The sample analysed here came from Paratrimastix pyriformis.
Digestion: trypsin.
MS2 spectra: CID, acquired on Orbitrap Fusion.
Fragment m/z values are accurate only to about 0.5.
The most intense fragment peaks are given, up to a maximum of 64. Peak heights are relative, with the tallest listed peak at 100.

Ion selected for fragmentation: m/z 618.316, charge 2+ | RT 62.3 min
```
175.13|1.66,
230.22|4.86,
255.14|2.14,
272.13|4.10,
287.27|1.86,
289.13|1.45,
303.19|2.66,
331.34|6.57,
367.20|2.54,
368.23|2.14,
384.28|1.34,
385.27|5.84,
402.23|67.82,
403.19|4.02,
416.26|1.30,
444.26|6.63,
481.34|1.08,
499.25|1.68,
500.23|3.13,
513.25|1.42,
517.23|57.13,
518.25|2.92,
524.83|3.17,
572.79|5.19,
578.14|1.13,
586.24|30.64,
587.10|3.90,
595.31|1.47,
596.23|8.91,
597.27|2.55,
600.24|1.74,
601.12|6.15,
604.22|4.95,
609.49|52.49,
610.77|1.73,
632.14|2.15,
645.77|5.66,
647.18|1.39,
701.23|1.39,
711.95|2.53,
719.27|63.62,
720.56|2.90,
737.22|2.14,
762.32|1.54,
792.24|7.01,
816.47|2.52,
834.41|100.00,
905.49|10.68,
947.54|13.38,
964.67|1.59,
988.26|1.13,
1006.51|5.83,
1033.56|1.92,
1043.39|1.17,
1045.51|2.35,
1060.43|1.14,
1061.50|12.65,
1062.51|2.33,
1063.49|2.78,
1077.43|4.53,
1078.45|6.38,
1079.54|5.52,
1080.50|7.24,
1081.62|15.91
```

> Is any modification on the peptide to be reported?
Yep: a TMT 6/10/11-plex tag on the N-terminus and carbamidomethylation on C3.

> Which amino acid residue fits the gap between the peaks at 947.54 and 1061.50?
The observed gap, 113.96, agrees with the residue mass of asparagine (N), 114.04.

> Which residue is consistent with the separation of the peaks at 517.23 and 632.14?
With a residue mass of 115.03, aspartate (D) matches the gap of 114.91.

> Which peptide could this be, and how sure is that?
(tmt)-TLC(cam)DDLNR
Confidence: almost certain
Could also be: nothing close

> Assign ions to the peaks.
y2-NH3 = 272.13; a1 = 303.19; b1 = 331.34; y3-NH3 = 385.27; y3 = 402.23; y3 isotope = 403.19; b2 = 444.26; y4-NH3 = 500.23; y4 = 517.23; y4 isotope = 518.25; b3-H2O = 586.24; b3-H2O isotope = 587.10; b3 = 604.22; p-H2O 2+ = 609.49; y5 = 632.14; b4 = 719.27; y6 = 792.24; b5-H2O = 816.47; b5 = 834.41; y7 = 905.49; b6 = 947.54; b7 = 1061.50; b7 isotope = 1062.51

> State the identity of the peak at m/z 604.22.
At m/z 604.22 the ion is b3, which denotes the first 3 residues (TLC), charge 1+.